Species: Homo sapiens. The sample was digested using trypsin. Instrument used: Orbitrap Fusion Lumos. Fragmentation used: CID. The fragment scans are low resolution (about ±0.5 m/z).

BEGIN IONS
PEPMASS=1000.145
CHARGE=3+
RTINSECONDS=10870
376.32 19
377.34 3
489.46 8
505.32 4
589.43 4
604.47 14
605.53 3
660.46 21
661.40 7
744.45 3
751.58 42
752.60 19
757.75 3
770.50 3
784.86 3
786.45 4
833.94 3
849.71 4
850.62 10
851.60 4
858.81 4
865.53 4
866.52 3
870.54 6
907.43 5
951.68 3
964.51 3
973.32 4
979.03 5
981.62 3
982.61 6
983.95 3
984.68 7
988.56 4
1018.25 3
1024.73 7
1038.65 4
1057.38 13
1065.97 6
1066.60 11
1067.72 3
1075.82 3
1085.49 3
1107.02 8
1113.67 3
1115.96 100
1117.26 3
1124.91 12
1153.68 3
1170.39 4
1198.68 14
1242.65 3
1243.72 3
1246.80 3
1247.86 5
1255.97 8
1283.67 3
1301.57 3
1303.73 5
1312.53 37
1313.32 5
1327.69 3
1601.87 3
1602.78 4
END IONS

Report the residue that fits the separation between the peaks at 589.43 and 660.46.
The observed gap, 71.03, agrees with the residue mass of alanine (A), 71.04.

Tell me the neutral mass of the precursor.
The m/z less the proton mass (1.00728), all multiplied by 3, is 2997.413 Da.

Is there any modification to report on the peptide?
Yes; a TMT 6/10/11-plex tag on the N-terminus and a TMT 6/10/11-plex tag on K22.

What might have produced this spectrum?
(tmt)-VEMAPLNEEDDEDEDSTVFDIK(tmt)
Estimated probability: 0.99

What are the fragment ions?
376.32 [y1]; 377.34 [y1 iso1]; 489.46 [y2]; 589.43 [b3]; 604.47 [y3]; 605.53 [y3 iso1]; 660.46 [b4]; 661.40 [b4 iso1]; 751.58 [y4]; 752.60 [y4 iso1]; 850.62 [y5]; 851.60 [y5 iso1]; 870.54 [b6]; 951.68 [y6]; 984.68 [b7]; 1038.65 [y7]; 1113.67 [b8]; 1115.96 [b18-H2O^2]; 1124.91 [b18^2]; 1153.68 [y8]; 1242.65 [b9]; 1255.97 [b20^2]; 1312.53 [b21^2]; 1601.87 [b12]

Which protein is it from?
Membrane protein FAM174B (FAM174B, Q3ZCQ3), residues 136 to 157.